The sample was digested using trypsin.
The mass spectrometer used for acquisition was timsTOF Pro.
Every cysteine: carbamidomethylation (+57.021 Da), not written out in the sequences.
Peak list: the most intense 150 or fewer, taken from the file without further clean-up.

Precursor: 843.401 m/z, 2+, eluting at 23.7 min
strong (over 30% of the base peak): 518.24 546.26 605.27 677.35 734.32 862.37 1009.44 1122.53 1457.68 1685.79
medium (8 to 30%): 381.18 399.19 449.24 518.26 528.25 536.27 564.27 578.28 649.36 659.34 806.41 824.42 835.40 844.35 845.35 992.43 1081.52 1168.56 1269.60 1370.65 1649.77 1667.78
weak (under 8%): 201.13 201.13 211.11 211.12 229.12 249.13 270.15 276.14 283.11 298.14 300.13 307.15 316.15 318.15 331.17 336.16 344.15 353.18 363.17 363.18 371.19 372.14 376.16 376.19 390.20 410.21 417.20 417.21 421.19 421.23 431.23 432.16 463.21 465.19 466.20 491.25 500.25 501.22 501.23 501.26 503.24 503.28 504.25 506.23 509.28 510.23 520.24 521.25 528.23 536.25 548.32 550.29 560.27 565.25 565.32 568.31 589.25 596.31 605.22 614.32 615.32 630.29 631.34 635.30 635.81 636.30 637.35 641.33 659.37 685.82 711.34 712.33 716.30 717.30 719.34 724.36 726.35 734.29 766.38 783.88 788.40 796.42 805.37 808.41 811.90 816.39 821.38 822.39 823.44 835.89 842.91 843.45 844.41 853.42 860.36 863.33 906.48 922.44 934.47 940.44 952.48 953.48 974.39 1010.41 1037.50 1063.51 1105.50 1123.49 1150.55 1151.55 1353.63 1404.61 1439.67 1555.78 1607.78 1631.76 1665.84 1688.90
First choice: EVSTFIFQESPNCK
Match confidence: high
Modified residues: only the fixed ones; Molecular formula: C74H112N18O25S; Calculated mass: 1684.7767 Da; Share of listed intensity explained: 73%; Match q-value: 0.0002; From protein: S15 sporozoite-expressed protein (PBANKA_1422900, A0A509AUC3); Species: Plasmodium berghei; Order not shown by the fragments: E1-V2, C13-K14
Peak identities: [(1685.79, "prec"), (1009.44, "y8"), (518.24, "y4"), (605.27, "y5"), (734.32, "y6"), (862.37, "y7"), (677.35, "b6"), (1122.53, "y9"), (546.26, "b5-H2O"), (1457.68, "y12"), (659.34, "b6-H2O"), (399.19, "b4-H2O"), (564.27, "b5"), (536.27, "a5"), (1269.60, "y10"), (1081.52, "b9"), (824.42, "b7"), (1370.65, "y11"), (1168.56, "b10"), (649.36, "a6"), (992.43, "y8-NH3"), (518.26, "int. IFQE"), (806.41, "b7-H2O"), (449.24, "int. STFI"), (952.48, "b8"), (316.15, "b3"), (417.20, "b4"), (318.15, "int. STF-H2O"), (307.15, "y2"), (421.19, "y3"), (953.48, "b8 M+1"), (298.14, "b3-H2O"), (635.81, "y10²⁺ M+1"), (1353.63, "y11-NH3"), (716.30, "y6-H2O"), (501.22, "y4-NH3"), (201.13, "a2"), (685.82, "y11²⁺"), (636.30, "y10²⁺ M+2"), (635.30, "y10²⁺"), (1439.67, "y12-H2O"), (1063.51, "b9-H2O"), (796.42, "a7"), (229.12, "b2"), (509.28, "int. TFIF"), (717.30, "y6-H2O M+1"), (276.14, "int. FQ"), (1151.55, "b10-H2O M+1"), (934.47, "b8-H2O"), (1105.50, "y9-NH3"), (1150.55, "b10-H2O"), (336.16, "int. STF"), (249.13, "int. TF"), (211.11, "b2-H2O")]